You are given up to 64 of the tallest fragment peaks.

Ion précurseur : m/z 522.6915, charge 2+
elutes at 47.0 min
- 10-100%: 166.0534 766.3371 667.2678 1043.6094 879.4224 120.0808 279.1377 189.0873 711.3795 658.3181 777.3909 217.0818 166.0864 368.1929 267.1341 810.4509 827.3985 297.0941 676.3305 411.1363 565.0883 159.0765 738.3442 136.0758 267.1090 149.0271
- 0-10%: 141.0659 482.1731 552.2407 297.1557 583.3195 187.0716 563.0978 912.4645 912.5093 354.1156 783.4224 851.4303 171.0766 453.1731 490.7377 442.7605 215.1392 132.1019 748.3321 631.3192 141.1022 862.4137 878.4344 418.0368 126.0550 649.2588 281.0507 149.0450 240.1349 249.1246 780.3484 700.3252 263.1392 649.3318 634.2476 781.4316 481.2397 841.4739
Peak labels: 166.0534 (y1+), 120.0808 (imm F), 297.0941 (y2+), 411.1363 (y4+), 159.0765 (a2+), 482.1731 (y5+), 187.0716 (b2+), 354.1156 (y3+), 634.2476 (b6+)
Suggested sequence: GEFDNAGGMM(ox)
Confidence: secure, 99%
Monoisotopic mass: 1043.3688 Da; Matched intensity: 21%; Backbone bonds with an ion: 6 of 9; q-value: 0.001; Source protein: Serine/threonine-protein phosphatase PP1-beta catalytic subunit (PPP1CB, P62140); Organism: Homo sapiens; Observed mass: 1043.368 Da; Stretches of unproven order: G1-E2, F3-N5
Probably co-isolated: APAQPPSQTF (2+, m/z 522.26): 166.0864 (y1+), 240.1349 (b3+), 267.1341 (y2+), 368.1929 (b4+), 649.3318 (b7+), 676.3305 (y6+), 777.3909 (b8+), 878.4344 (b9+)

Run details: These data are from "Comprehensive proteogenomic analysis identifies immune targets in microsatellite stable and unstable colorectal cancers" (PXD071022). Biological source: Homo sapiens. Experimental condition: material: primary tumor tissue (colon); clinical group: colorectal adenocarcinoma; extract: HLA class I peptides (W6/32 immunoprecipitation). Take into account that no protease digestion was applied to these peptides. Acquisition was done on Orbitrap Ascend.